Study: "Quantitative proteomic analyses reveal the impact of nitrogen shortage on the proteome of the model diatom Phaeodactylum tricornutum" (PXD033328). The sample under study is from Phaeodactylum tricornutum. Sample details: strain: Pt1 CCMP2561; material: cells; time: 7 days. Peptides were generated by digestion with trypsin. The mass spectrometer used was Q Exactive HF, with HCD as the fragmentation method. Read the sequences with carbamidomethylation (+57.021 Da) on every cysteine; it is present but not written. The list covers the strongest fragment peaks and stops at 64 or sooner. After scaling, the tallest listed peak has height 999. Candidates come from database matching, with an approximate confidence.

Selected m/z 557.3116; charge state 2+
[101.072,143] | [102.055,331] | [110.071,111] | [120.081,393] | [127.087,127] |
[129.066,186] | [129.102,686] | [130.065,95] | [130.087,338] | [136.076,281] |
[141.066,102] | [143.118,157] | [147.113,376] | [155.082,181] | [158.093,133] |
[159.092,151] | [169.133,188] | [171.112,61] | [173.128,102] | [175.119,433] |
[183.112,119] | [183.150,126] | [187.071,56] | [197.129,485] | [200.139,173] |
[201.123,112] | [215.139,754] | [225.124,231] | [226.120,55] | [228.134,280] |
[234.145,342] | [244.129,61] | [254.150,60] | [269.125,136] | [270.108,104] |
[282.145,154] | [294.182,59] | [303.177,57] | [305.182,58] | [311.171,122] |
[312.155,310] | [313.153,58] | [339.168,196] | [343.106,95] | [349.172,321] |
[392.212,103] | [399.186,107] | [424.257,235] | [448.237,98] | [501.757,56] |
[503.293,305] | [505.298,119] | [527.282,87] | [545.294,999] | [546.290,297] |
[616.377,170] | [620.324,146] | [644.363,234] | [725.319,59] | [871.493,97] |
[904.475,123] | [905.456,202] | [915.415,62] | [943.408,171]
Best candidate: ELGGIVPVDSK
Match probability: 99%
PTMs: none
Chemical formula: C49H84N12O17
Error: +0.8 ppm
Cleavages seen: 7 of 10
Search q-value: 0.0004
Precursor neutral mass: 1112.609 Da
Peak annotations: y5 545.29 | a2 215.14 | y1-H2O 129.10 | y1 147.11 | y2 234.15 | y1-NH3 130.09 | a1 102.06 | y3 349.17 | int PVD 312.16 | int LGG 228.13 | y6 644.36 | b2-H2O 225.12 | b4-H2O 339.17 | b3-H2O 282.15 | int PVDS 399.19 | y4 448.24 | y9 871.49 | y5-H2O 527.28